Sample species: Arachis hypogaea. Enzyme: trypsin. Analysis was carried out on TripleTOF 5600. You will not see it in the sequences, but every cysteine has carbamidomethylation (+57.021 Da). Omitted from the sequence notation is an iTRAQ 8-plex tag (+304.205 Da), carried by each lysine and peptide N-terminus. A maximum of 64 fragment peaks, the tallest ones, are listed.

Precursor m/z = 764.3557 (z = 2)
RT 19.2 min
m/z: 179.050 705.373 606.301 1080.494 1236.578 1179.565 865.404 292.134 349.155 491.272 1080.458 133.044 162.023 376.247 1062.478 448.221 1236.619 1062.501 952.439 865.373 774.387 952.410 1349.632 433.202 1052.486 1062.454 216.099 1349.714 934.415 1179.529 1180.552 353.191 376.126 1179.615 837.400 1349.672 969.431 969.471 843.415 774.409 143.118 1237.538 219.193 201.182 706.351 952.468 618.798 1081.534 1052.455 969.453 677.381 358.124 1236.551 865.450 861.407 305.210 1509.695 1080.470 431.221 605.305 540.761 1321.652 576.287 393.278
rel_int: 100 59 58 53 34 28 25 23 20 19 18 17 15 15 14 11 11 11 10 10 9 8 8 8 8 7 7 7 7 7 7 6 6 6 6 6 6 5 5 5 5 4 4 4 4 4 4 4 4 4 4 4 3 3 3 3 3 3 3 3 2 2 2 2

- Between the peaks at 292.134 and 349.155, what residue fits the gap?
  That is a gap of 57.021, so it matches glycine (G) (residue mass 57.021).

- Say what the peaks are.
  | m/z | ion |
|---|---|
| 179.050 | y1 |
| 292.134 | y2 |
| 349.155 | y3 |
| 448.221 | y4 |
| 576.287 | y5 |
| 376.247 | b1 |
| 491.272 | b2 |
| 606.301 | b3 |
| 705.373 | b4 |
| 865.404 | b5 |
| 952.439 | b6 |
| 1080.494 | b7 |
| 1179.565 | b8 |
| 1236.578 | b9 |
| 1349.672 | b10 |
| 934.415 | b6-H2O |
| 1062.478 | b7-H2O |
| 677.381 | a4 |
| 216.099 | int SQ |
| 376.126 | int CSQ |
| 133.044 | Imm-C(cam) |
| 305.210 | intact tag |

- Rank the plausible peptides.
  ADDVCSQVGLC (prob. 99%)

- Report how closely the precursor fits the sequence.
  m/z (calc) = 764.3579; error = -2.8 ppm.